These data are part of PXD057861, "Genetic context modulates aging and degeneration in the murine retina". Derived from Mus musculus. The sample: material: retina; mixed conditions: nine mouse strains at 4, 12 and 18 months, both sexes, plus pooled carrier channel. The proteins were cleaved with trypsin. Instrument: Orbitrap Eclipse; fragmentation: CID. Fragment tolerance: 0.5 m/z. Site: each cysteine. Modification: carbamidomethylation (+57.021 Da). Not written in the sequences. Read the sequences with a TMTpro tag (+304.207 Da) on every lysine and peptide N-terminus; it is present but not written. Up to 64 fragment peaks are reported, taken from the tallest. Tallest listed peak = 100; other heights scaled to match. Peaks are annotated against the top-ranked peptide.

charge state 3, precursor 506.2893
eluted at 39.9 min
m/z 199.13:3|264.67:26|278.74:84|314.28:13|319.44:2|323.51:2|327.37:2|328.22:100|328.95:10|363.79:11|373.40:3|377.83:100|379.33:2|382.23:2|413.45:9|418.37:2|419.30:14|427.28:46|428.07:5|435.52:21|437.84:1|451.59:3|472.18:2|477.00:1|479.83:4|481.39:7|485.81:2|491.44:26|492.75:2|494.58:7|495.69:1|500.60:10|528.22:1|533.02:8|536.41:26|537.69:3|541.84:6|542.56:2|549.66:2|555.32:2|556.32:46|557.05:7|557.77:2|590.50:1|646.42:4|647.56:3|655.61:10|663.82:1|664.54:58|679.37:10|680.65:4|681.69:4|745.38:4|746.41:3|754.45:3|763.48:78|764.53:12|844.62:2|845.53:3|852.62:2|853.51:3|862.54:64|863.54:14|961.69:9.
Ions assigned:
y3	435.52
y4	536.41
y5	664.54
y6	763.48
y6^2	382.23
y7	862.54
y8	961.69
y8^2	481.39
b2	419.30
b3	556.32
b3^2	278.74
b4	655.61
b4^2	328.22
b5	754.45
b5^2	377.83
b6	853.51
b6^2	427.28
b7^2	491.44
y5-H2O	646.42
y6-H2O^2	373.40
y7-H2O	844.62
y7-NH3	845.53
b8-H2O^2	533.02
prec-H2O^3	500.60
y6 M+1	764.53
y7 M+1	863.54
Call: GGHVVVQTPYR (confident)
Elemental formula: C62[13C]7H110N18[15N]2O18 | Calculated mass: 1515.8483 Da | Error: -1.4 ppm | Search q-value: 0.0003 | Protein match: Vesicular glutamate transporter 1 (Slc17a7, A0A1B0GRU0) | Neutral mass: 1515.846 Da | Residues whose order the peaks leave open: G1-G2, P9-R11